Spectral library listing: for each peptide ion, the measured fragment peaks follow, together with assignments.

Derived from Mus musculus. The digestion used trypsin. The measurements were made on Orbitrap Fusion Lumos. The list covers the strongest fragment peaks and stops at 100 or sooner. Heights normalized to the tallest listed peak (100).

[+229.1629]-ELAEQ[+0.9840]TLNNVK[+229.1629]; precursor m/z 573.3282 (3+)
102.055 3 <immonium E>
136.076 1
178.322 5
183.113 3
187.144 11
197.128 2
201.123 1
213.087 1
215.139 4
223.108 2
229.093 1
230.170 9 <intact tag>
233.128 6
244.637 1
261.123 1
266.150 1
270.652 1
279.166 2
282.218 2
284.160 17
293.163 7
317.203 1
352.184 4
352.686 5
359.213 3 <b1>
360.698 6
361.199 9
366.181 1
366.683 1
374.224 4
374.695 1
375.196 1
376.276 22 <y1>
392.234 1
442.732 1
443.244 2
444.301 1 <a2>
460.271 5
472.297 5 <b2>
475.344 10 <y2>
482.262 2
485.277 1
487.263 2
488.266 100
515.801 7
543.334 11 <b3>
585.319 6
589.387 6 <y3>
644.382 1 <a4>
672.376 12 <b4>
686.403 4 <y4-NH3>
703.430 9 <y4>
714.398 2
720.388 12
721.391 18
731.356 3
748.382 28
749.385 49
773.424 2 <a5>
799.488 1 <y5-NH3>
800.435 1
801.419 10 <b5>
833.471 3
834.474 6
858.442 1
861.466 4
862.469 11
874.471 1 <a6>
884.456 7 <b6-H2O>
902.467 8 <b6>
944.504 1
962.514 1
1015.549 1 <b7>
Match confidence: near certain

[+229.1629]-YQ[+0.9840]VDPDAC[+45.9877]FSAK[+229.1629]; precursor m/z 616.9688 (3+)
101.071 5
102.055 10
110.071 7
120.080 51 <immonium F>
122.009 6
136.076 4 <immonium Y>
155.081 3
167.081 4
173.149 4
175.118 6
178.323 25
183.113 3
185.091 4 <int(DP-CO)>
185.128 3
186.152 3
197.128 3
199.107 7
201.123 3
207.112 4 <int(FS-CO)>
212.102 5
213.086 29 <int(DP)>
215.139 3
217.133 6
227.102 6
230.170 43 <intact tag>
235.107 6 <int(FS)>
238.118 3
240.097 3
241.082 3
248.180 8
269.077 9
270.108 3
284.124 11 <int(PDA)>
288.133 3
328.114 4 <int(DPD)>
329.239 8
330.271 4
335.171 3
343.254 4
367.270 3
375.272 3
376.275 61 <y1>
376.292 4
385.255 4
393.233 5 <b1>
399.166 3
414.291 4
433.296 3
444.272 4
447.312 42 <y2>
463.307 7
465.724 3
473.328 3
483.312 7
486.816 4
489.244 3
490.318 5
495.821 9
505.318 5
516.335 3 <y3-H2O>
522.276 14 <b2>
523.344 6
534.344 71 <y3>
567.846 6
578.334 8
586.341 3
587.708 3
607.833 3
608.842 4
619.361 3
621.344 16 <b3>
629.343 3
652.387 3
655.347 4
661.342 3
681.413 26 <y4>
688.335 3
695.420 5
735.369 3
736.371 100 <b4>
780.447 3
818.483 5
819.481 6
830.410 12 <y5>
872.450 4
888.415 4
934.411 4
948.450 50 <b6>
1003.602 4
1006.540 4
1019.487 25 <b7>
1057.537 3
1057.615 3
1074.634 6
1075.634 18
1077.644 10
1088.513 6
1135.591 3
1140.490 4 <a8>
1168.485 14 <b8>
Match confidence: near certain

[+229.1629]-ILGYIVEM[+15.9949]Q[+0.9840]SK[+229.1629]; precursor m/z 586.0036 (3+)
101.071 3
102.055 14 <immonium E>
110.071 9
113.060 3
120.081 19
123.080 5
136.076 17 <immonium Y>
155.081 6
167.081 5
178.323 36
181.061 4
195.076 6
199.071 33
201.123 3
213.087 22
227.066 100
229.097 5
229.118 5
230.170 50 <intact tag>
231.097 8
240.098 4
241.082 9
259.075 8
259.092 6
277.085 5
310.103 6
315.260 5 <a1>
317.202 11
324.119 8
328.114 16
331.218 3
338.098 10
338.197 3 <y4-CH4SO++>
342.130 23
343.254 8 <b1>
344.213 3
356.109 72
360.140 16
370.197 3 <y4++>
376.276 33 <y1>
384.708 5
386.259 3
421.135 3
429.265 3
429.301 3
433.297 9
435.268 7
439.146 12
456.338 5 <b2>
457.156 6
457.297 6
458.280 5
463.308 36 <y2>
467.141 10
471.312 3
473.252 17
485.151 18
490.318 4
491.303 4
513.359 21 <b3>
515.302 5
515.338 9
520.352 3
533.061 4
547.340 5
550.177 7
558.345 14
564.671 6 <prec-CH4SO+++>
568.189 9
574.340 8 <y3-H2O>
592.350 31 <y3>
604.361 11
648.364 4
648.428 15 <a4>
661.406 5
662.408 14
675.387 13 <y4-CH4SO>
676.335 4
676.423 74 <b4>
701.367 11
710.972 3
733.404 3
738.969 5
739.385 12 <y4>
743.411 3
747.496 3
761.512 8 <a5>
774.491 6
775.492 11
786.419 12
789.507 68 <b5>
804.431 19 <y5-CH4SO>
814.455 3
825.331 4
850.416 4 <y5-H2O>
868.429 9 <y5>
888.574 18 <b6>
967.497 3 <y6>
1007.437 5
1017.617 7 <b7>
Match confidence: near certain

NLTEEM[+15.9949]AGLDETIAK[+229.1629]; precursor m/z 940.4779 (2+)
101.071 6
102.055 13 <immonium E>
110.071 5
120.081 7
155.118 7
167.081 6
171.076 5
175.118 15
176.159 5
178.325 19
183.112 11
185.092 7
188.159 5
195.076 10
196.060 6
197.128 6 <int(LT-H2O)>
199.107 8
200.139 46 <a2>
201.123 5
203.102 6 <int(TE-CO)>
211.107 8 <b2-NH3>
212.102 7
213.086 11 <int(TE-H2O)>
215.139 5 <int(LT)>
217.082 5 <int(DE-CO)>
219.079 7 <int(M[+15.9949]A)>
226.081 4
227.066 11 <int(DE-H2O)>
227.102 10
228.134 39 <b2>
230.170 100 <intact tag>
231.097 24 <int(TE)>
240.097 7
241.081 24 <int(EE-H2O)>
242.150 5 <int(AGL)>
244.093 6
245.076 17 <int(DE)>
248.180 11
258.108 9
259.074 14 <int(EM[+15.9949]-H2O)>
259.092 12 <int(EE)>
270.144 5
277.084 6 <int(EM[+15.9949])>
288.202 6
311.171 28 <b3-H2O>
312.155 5 <b3-NH3>
313.243 9
324.119 6
328.114 6 <int(DET-H2O)>
329.181 12 <b3>
330.111 9
342.129 14 <int(TEE-H2O)>
345.196 6
346.123 5 <int(DET)>
354.166 6
355.124 5
360.139 19 <int(TEE)>
370.124 8
374.119 5
376.275 85 <y1>
387.133 6
388.116 17
423.187 9
440.213 9 <b4-H2O>
447.312 100 <y2>
483.208 8
487.307 7
489.163 5
499.343 7
505.318 6
516.173 5
552.229 6
560.395 43 <y3>
569.256 7 <b5-H2O>
572.322 5
652.293 5
661.443 42 <y4>
673.369 6
772.474 15 <y5-H2O>
790.485 45 <y5>
811.499 5
814.526 5
861.423 12
871.468 6
873.917 5
882.926 6
887.499 6 <y6-H2O>
891.439 5
900.514 5
905.511 73 <y6>
1018.594 22 <y7>
1057.606 7 <y8-H2O>
1075.615 78 <y8>
1128.643 5 <y9-H2O>
1146.652 48 <y9>
1229.688 22 <y10-CH4SO>
1293.687 7 <y10>
1358.729 18 <y11-CH4SO>
1469.767 5
1487.767 8 <y12-CH4SO>
Match confidence: near certain